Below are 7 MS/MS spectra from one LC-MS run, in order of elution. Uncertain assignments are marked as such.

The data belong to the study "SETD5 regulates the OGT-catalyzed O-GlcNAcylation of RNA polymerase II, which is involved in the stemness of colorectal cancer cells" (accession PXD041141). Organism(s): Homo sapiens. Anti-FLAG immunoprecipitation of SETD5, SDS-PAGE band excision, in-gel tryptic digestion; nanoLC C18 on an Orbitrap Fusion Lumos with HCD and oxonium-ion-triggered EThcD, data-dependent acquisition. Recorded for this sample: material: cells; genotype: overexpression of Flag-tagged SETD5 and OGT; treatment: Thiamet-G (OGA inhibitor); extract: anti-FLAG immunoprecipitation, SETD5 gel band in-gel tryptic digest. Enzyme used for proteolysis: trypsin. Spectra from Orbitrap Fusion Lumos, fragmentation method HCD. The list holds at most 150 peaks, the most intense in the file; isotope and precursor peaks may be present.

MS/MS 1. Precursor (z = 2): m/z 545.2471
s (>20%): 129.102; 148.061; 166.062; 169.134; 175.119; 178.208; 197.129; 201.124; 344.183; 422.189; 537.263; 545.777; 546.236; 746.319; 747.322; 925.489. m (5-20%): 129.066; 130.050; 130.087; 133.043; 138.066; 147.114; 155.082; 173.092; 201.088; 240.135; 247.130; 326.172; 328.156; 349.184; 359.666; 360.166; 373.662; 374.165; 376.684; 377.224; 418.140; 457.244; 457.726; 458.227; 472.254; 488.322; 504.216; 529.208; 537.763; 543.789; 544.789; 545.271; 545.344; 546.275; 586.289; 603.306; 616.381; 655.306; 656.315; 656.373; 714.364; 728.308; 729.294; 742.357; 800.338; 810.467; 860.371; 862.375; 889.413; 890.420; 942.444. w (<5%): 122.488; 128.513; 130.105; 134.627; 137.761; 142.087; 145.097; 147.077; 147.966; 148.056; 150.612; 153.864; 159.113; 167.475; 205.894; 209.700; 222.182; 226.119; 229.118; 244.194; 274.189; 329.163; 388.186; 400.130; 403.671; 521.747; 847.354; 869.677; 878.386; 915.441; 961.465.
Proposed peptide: AEKQEC(+57.02)PVE 0.99
Cleavages seen: 6 of 8 | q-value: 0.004 | Protein match: Histone-lysine N-methyltransferase SETD5 (SETD5, Q9C0A6) | Measured neutral mass: 1088.480 Da
Annotated peaks:
* 130.050 = y1-H2O
* 133.043 = imm(C(cam))
* 148.061 = y1
* 173.092 = a2
* 201.088 = b2
* 229.118 = y2-H2O
* 247.130 = y2
* 326.172 = y3-H2O
* 344.183 = y3
* 373.662 = b6 2+
* 374.165 = b6 2+ 13C
* 400.130 = internal-QEC(+57.02)-H2O
* 418.140 = internal-QEC(+57.02)
* 422.189 = b7 2+
* 457.244 = b4
* 504.216 = y4
* 546.236 = internal-KQEC(+57.02)
* 586.289 = b5
* 728.308 = b6-H2O
* 729.294 = b6-NH3
* 746.319 = b6
* 747.322 = b6 13C
* 889.413 = y7
* 890.420 = y7 13C
* 942.444 = b8

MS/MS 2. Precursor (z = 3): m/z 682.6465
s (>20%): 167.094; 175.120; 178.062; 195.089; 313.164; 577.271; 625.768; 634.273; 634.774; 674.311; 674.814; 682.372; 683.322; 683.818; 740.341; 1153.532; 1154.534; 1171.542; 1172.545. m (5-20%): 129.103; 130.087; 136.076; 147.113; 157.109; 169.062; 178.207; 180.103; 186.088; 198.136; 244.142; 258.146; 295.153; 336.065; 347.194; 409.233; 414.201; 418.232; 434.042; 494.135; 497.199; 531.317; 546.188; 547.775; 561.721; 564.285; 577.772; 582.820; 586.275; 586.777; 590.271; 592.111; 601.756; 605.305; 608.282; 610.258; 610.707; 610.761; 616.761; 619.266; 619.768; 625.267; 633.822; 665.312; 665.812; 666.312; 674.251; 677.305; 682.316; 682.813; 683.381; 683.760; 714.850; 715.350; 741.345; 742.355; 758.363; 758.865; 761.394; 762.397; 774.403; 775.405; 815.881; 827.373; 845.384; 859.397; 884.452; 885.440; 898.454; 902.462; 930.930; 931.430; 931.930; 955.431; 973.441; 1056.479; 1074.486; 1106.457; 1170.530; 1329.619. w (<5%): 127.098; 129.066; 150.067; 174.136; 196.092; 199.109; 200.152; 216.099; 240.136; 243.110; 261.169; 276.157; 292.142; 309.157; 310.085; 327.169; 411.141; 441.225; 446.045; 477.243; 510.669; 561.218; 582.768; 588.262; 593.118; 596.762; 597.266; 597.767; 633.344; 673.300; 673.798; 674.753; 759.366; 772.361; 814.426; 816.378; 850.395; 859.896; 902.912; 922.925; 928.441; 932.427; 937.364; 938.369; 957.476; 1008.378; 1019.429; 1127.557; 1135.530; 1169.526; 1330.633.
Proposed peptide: GQGSSNSVSDTGAHGVQGSSAR 0.90
Cleavages seen: 11 of 21 | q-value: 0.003 | Protein match: Histone-lysine N-methyltransferase SETD5 (SETD5, Q9C0A6) | Measured neutral mass: 2044.918 Da
Annotated peaks:
* 157.109 = y1-H2O
* 169.062 = b2-NH3
* 175.120 = y1
* 186.088 = b2
* 243.110 = b3
* 477.243 = y5
* 564.285 = y12 2+
* 605.305 = y6
* 634.273 = b14-H2O 2+
* 665.312 = y14 2+
* 665.812 = y14 2+ 13C
* 666.312 = y14 2+ 13C2
* 714.850 = y15 2+
* 715.350 = y15 2+ 13C
* 758.363 = y16 2+
* 758.865 = y16 2+ 13C
* 759.366 = y16 2+ 13C2
* 761.394 = y8
* 762.397 = y8 13C
* 850.395 = y18-NH3 2+
* 898.454 = y9
* 930.930 = y20 2+
* 931.430 = y20 2+ 13C
* 931.930 = y20 2+ 13C2
* 932.427 = y20 2+ 13C3
* 1127.557 = y12
* 1329.619 = y14
* 1330.633 = y14 13C

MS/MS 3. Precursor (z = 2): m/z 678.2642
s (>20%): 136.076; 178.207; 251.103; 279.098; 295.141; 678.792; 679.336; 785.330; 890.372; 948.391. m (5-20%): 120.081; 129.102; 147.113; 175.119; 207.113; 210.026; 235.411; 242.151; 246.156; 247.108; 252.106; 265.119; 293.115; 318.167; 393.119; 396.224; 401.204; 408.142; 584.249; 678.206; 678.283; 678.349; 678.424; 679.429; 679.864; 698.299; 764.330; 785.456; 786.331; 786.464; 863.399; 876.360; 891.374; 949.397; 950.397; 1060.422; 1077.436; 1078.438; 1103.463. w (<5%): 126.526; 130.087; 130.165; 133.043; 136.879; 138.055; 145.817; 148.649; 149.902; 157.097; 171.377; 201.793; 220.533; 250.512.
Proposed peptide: DYEYSNC(+57.02)NYK 0.99
Cleavages seen: 6 of 9 | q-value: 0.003 | Protein match: Histone-lysine N-methyltransferase SETD5 (SETD5, Q9C0A6) | Measured neutral mass: 1354.514 Da
Annotated peaks:
* 129.102 = y1-H2O
* 130.087 = y1-NH3
* 133.043 = imm(C(cam))
* 136.076 = imm(Y)
* 147.113 = y1
* 251.103 = a2
* 252.106 = a2 13C
* 265.119 = internal-YE-CO
* 279.098 = b2
* 293.115 = internal-YE
* 408.142 = b3
* 584.249 = y4
* 698.299 = y5
* 785.330 = y6
* 786.331 = y6 13C
* 948.391 = y7
* 949.397 = y7 13C
* 950.397 = y7 13C2
* 1077.436 = y8
* 1078.438 = y8 13C

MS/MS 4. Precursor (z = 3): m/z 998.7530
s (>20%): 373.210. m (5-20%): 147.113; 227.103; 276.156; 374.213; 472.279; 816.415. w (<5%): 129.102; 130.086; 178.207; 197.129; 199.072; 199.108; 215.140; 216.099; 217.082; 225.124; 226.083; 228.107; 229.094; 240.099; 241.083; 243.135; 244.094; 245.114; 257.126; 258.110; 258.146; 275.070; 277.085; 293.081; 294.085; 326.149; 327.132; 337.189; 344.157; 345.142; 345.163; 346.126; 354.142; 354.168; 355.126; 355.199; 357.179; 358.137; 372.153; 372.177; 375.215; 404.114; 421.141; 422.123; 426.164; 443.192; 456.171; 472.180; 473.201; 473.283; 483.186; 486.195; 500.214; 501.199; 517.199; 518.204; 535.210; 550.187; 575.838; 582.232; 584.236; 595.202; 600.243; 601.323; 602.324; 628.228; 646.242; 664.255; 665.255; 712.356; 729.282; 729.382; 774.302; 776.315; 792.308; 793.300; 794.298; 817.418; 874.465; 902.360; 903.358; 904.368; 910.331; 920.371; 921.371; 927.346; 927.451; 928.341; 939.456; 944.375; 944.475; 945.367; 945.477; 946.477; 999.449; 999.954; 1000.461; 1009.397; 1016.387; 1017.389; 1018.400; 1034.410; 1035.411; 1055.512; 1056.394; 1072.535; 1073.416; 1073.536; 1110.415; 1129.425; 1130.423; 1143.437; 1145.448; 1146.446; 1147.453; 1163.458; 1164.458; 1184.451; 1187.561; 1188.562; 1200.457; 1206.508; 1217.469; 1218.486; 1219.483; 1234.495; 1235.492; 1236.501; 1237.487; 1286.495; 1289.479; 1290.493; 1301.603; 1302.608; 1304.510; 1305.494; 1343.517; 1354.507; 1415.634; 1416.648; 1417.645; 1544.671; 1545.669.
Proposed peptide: ELEM(+31.99)EQQNEASEENNDQQSQEVPEK 0.90
Cleavages seen: 21 of 24 | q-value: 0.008 | Protein match: Histone-lysine N-methyltransferase SETD5 (SETD5, Q9C0A6) | Measured neutral mass: 2993.237 Da
Annotated peaks:
* 129.102 = y1-H2O
* 130.086 = y1-NH3
* 147.113 = y1
* 197.129 = internal-VP
* 199.072 = internal-SE-H2O
* 199.108 = internal-PE-CO
* 215.140 = a2
* 216.099 = internal-QS
* 217.082 = internal-SE
* 225.124 = b2-H2O
* 226.083 = internal-NE-H2O
* 227.103 = internal-PE
* 228.107 = internal-PE 13C
* 229.094 = internal-NN
* 240.099 = internal-EQ-H2O
* 243.135 = b2
* 244.094 = internal-NE
* 257.126 = internal-QQ
* 258.110 = internal-EQ
* 258.146 = y2-H2O
* 275.070 = internal-EM(+31.99)-H2O
* 276.156 = y2
* 293.081 = internal-EM(+31.99)
* 294.085 = internal-EM(+31.99) 13C
* 326.149 = internal-QQS-H2O
* 327.132 = internal-SQE-H2O
* 344.157 = internal-QQS
* 345.142 = internal-SQE
* 346.126 = internal-SEE
* 354.142 = internal-QNE-H2O
* 354.168 = b3-H2O
* 355.199 = y3-H2O
* 357.179 = internal-QEV
* 358.137 = internal-ENN
* 372.153 = internal-QNE
* 372.177 = b3
* 373.210 = y3
* 374.213 = y3 13C
* 375.215 = y3 13C2
* 404.114 = internal-EM(+31.99)E-H2O
* 421.141 = internal-M(+31.99)EQ
* 422.123 = internal-EM(+31.99)E
* 443.192 = internal-QNEA
* 472.180 = internal-NNDQ
* 472.279 = y4
* 473.201 = internal-QSQE
* 473.283 = y4 13C
* 486.195 = internal-NDQQ
* 500.214 = internal-EQQN
* 517.199 = b4-H2O
* 518.204 = b4-H2O 13C
* 535.210 = b4
* 550.187 = internal-EM(+31.99)EQ
* 601.323 = y5
* 602.324 = y5 13C
* 646.242 = b5-H2O
* 664.255 = b5
* 665.255 = b5 13C
* 712.356 = y6-NH3
* 729.382 = y6
* 774.302 = b6-H2O
* 792.308 = b6
* 816.415 = y7
* 817.418 = y7 13C
* 902.360 = b7-H2O
* 903.358 = b7-H2O 13C
* 904.368 = b7-H2O 13C2
* 920.371 = b7
* 921.371 = b7 13C
* 927.451 = y8-NH3
* 944.475 = y8
* 945.477 = y8 13C
* 946.477 = y8 13C2
* 1017.389 = b8-NH3
* 1018.400 = b8-NH3 13C
* 1034.410 = b8
* 1035.411 = b8 13C
* 1055.512 = y9-NH3
* 1072.535 = y9
* 1073.536 = y9 13C
* 1145.448 = b9-H2O
* 1146.446 = b9-H2O 13C
* 1147.453 = b9-H2O 13C2
* 1163.458 = b9
* 1164.458 = b9 13C
* 1187.561 = y10
* 1188.562 = y10 13C
* 1206.508 = a10
* 1217.469 = b10-NH3
* 1234.495 = b10
* 1235.492 = b10 13C
* 1236.501 = b10 13C2
* 1301.603 = y11
* 1302.608 = y11 13C
* 1304.510 = b11-NH3
* 1415.634 = y12
* 1416.648 = y12 13C
* 1417.645 = y12 13C2

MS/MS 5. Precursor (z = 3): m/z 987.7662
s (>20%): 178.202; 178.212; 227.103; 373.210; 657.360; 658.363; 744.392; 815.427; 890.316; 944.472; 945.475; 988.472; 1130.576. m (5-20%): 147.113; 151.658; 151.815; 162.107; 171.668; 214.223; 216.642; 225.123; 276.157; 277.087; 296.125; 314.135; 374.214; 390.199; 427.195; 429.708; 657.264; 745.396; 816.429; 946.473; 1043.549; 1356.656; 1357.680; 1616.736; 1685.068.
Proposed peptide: VTTSDTSYSDM(+15.99)AAGSDPESVEASPAVNEK 0.90
Cleavages seen: 10 of 28 | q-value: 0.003 | Protein match: Histone-lysine N-methyltransferase SETD5 (SETD5, Q9C0A6) | Measured neutral mass: 2960.277 Da
Annotated peaks:
* 147.113 = y1
* 276.157 = y2
* 296.125 = internal-PES-H2O
* 314.135 = internal-PES
* 390.199 = y3
* 657.360 = y6
* 658.363 = y6 13C
* 744.392 = y7
* 745.396 = y7 13C
* 815.427 = y8
* 816.429 = y8 13C
* 944.472 = y9
* 945.475 = y9 13C
* 946.473 = y9 13C2
* 1043.549 = y10
* 1130.576 = y11
* 1356.656 = y13

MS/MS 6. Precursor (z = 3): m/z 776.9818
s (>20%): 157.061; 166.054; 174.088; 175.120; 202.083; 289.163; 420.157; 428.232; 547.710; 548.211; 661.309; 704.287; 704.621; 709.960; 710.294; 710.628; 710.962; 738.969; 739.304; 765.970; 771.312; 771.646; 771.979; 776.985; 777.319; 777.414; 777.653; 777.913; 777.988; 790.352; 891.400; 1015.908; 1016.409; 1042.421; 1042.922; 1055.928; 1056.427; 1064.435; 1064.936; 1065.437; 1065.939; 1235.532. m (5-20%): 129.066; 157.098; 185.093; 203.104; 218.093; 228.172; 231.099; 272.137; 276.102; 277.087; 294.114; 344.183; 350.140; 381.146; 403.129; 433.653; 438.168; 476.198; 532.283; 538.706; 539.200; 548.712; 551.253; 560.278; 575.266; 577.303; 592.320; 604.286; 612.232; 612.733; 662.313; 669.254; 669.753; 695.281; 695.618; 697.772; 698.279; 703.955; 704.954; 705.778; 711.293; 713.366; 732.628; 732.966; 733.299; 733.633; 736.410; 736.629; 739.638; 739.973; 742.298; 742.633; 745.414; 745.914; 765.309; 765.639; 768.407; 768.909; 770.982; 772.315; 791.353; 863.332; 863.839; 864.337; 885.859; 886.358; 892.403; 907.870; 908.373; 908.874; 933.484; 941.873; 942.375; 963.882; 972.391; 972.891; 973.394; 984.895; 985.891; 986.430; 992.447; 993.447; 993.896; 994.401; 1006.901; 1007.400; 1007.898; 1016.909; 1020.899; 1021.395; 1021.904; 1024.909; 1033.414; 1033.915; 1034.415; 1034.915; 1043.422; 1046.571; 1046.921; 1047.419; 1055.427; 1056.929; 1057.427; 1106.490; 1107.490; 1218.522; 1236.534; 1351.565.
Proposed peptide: no reliable match
Measured neutral mass: 2327.924 Da

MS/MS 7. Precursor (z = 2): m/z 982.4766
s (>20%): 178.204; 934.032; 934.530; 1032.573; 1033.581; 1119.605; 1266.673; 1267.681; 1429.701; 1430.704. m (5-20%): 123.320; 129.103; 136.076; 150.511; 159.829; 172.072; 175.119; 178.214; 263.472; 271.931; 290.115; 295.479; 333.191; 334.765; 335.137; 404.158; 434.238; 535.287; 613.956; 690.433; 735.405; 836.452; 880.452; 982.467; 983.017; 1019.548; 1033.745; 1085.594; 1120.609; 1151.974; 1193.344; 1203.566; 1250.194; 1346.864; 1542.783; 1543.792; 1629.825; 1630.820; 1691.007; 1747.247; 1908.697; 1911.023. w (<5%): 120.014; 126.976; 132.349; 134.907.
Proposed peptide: NGYSLM(+31.99)FSPVTSLTTASR 0.90
Cleavages seen: 13 of 17 | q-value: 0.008 | Protein match: Histone-lysine N-methyltransferase SETD5 (SETD5, Q9C0A6) | Measured neutral mass: 1962.939 Da
Annotated peaks:
* 136.076 = imm(Y)
* 172.072 = b2
* 175.119 = y1
* 333.191 = y3
* 335.137 = b3
* 404.158 = b4-H2O
* 434.238 = y4
* 535.287 = y5
* 735.405 = y7
* 836.452 = y8
* 1032.573 = y10
* 1033.581 = y10 13C
* 1119.605 = y11
* 1120.609 = y11 13C
* 1266.673 = y12
* 1267.681 = y12 13C
* 1429.701 = y13
* 1430.704 = y13 13C
* 1542.783 = y14
* 1543.792 = y14 13C
* 1629.825 = y15
* 1630.820 = y15 13C